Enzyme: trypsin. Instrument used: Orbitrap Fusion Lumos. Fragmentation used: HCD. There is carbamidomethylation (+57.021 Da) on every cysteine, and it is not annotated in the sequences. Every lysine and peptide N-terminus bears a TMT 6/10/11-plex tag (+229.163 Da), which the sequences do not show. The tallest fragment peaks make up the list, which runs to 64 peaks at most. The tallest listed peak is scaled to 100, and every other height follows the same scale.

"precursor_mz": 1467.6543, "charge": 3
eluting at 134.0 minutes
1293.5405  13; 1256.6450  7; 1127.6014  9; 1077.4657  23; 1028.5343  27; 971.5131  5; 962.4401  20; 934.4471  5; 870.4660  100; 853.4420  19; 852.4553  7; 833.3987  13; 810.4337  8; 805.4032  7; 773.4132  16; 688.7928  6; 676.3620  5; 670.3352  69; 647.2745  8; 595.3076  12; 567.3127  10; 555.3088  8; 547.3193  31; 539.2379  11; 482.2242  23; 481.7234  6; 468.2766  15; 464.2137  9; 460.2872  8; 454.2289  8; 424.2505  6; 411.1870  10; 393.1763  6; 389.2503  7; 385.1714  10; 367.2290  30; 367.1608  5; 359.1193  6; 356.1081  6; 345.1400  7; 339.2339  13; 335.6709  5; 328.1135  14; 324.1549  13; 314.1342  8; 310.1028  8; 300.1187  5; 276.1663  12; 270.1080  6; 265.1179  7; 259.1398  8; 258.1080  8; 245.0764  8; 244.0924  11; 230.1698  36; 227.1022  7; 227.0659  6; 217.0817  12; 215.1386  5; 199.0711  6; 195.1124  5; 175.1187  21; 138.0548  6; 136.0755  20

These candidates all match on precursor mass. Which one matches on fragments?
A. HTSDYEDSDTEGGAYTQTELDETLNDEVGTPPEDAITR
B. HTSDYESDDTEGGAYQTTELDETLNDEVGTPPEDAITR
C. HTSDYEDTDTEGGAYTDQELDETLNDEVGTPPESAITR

(C)

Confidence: 0.99
Labelled peaks: 136.0755 imm(Y) | 175.1187 y(1) | 195.1124 int. PP | 199.0711 int. DT-H2O | 215.1386 int. TL | 217.0817 int. DT | 227.0659 int. ED-H2O | 227.1022 int. PE | 230.1698 cleaved tag | 244.0924 int. DQ | 245.0764 int. ED | 258.1080 int. QE | 259.1398 y(2)-NH3 | 265.1179 int. YT | 276.1663 y(2) | 314.1342 int. PES | 324.1549 int. PPE | 335.6709 b(4)++ | 339.2339 a(1) | 345.1400 int. TDQ | 359.1193 int. NDE | 367.2290 b(1) | 385.1714 int. PESA | 389.2503 y(3) | 393.1763 int. GAYT | 411.1870 int. PPES | 460.2872 y(4) | 468.2766 b(2) | 481.7234 b(6)++ | 482.2242 int. PPESA | 539.2379 b(7)++ | 547.3193 y(5) | 555.3088 b(3) | 595.3076 int. PPESAI | 647.2745 b(9)++ | 670.3352 b(4) | 676.3620 y(6) | 688.7928 b(10)-H2O++ | 773.4132 y(7) | 805.4032 a(5) | 833.3987 b(5) | 852.4553 y(8)-H2O | 853.4420 y(8)-NH3 | 870.4660 y(8) | 934.4471 a(6) | 962.4401 b(6) | 971.5131 y(9) | 1028.5343 y(10) | 1077.4657 b(7) | 1127.6014 y(11) | 1256.6450 y(12) | 1293.5405 b(9)